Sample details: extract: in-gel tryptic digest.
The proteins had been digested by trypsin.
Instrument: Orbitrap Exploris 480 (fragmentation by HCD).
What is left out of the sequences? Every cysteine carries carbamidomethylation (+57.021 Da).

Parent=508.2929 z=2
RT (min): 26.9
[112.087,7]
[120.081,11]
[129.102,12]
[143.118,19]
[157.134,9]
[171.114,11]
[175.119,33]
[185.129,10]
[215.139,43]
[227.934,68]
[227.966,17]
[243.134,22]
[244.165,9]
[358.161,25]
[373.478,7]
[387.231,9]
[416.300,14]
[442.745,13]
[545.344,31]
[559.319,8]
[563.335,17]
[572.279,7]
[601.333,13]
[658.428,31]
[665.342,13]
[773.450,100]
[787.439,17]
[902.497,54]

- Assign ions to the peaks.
  175.119,y1 +R
416.300,y3 +LK
545.344,y4 +E
658.428,y5 +L
773.450,y6 +D
387.231,y6^2
902.497,y7 +E
243.134,b2 +LE
358.161,b3 +D
442.745,y7-H2O^2
215.139,a2
112.087,R-NH3 immonium

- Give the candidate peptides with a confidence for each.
  LEDLELKR
Posterior probability: 0.99

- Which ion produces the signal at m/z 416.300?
  At m/z 416.300: y3, corresponding to the last 3 residues (LKR), charge 1+.

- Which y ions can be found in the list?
  y1, y3, y4, y5, y6 and y7.

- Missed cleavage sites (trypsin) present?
  Yes: after K7 (1 in all).

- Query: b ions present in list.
  b2 and b3.